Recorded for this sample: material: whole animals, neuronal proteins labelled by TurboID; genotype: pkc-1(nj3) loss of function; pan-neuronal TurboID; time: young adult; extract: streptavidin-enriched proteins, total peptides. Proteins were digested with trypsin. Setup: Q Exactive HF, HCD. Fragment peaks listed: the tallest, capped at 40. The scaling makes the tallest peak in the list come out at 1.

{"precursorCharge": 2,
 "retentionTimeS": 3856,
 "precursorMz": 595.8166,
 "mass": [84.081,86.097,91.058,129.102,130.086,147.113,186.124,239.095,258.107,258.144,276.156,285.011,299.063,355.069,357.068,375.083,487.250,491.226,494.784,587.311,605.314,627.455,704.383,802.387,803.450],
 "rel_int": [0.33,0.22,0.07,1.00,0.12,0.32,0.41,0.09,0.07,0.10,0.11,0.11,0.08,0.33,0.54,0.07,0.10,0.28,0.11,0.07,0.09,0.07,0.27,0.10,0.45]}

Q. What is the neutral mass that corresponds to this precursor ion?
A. The value is 1189.619 Da, the product of (m/z − 1.00728) and 2.

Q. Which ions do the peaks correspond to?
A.
  147.113 y1
  276.156 y2
  605.314 y5
  704.383 y6
  803.450 y7
  494.784 y9²⁺
  487.250 b5
  802.387 b8
  129.102 y1-H2O
  130.086 y1-NH3
  258.144 y2-H2O
  84.081 K-NH3 immonium
  86.097 L/I immonium

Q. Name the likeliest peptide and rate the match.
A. SDGKVVSEIEK [0.99]

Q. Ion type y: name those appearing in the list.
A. y1, y2, y5, y6, y7 and y9.

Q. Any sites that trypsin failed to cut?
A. The enzyme failed to cut after K4, giving a count of 1.